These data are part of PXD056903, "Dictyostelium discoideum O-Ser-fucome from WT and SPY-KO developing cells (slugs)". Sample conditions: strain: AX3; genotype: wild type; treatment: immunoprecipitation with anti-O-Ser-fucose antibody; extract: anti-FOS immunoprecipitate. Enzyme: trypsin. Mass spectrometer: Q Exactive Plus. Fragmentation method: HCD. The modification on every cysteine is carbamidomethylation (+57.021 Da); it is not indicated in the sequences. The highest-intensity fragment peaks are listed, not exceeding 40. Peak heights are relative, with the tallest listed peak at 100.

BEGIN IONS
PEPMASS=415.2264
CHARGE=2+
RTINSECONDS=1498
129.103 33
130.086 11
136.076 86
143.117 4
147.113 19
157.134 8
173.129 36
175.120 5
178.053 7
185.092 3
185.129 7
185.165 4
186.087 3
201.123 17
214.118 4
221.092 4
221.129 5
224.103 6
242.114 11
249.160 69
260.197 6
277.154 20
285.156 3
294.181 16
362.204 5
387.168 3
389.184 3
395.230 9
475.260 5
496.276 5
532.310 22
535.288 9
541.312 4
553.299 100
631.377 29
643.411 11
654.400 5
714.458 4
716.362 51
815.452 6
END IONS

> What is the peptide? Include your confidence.
LYGTTFK, secure

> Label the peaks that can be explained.
147.11 y1 | 294.18 y2 | 395.23 y3 | 496.28 y4 | 553.30 y5 | 716.36 y6 | 277.15 b2 | 129.10 y1-H2O | 130.09 y1-NH3 | 535.29 y5-H2O | 249.16 a2 | 221.09 int YG | 136.08 Imm-Y

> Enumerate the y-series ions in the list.
y1, y2, y3, y4, y5 and y6.

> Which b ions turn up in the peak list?
b2.

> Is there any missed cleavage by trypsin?
Zero.

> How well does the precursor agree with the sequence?
The calculated m/z equals 415.2264; accordingly, the error equals +0.1 ppm.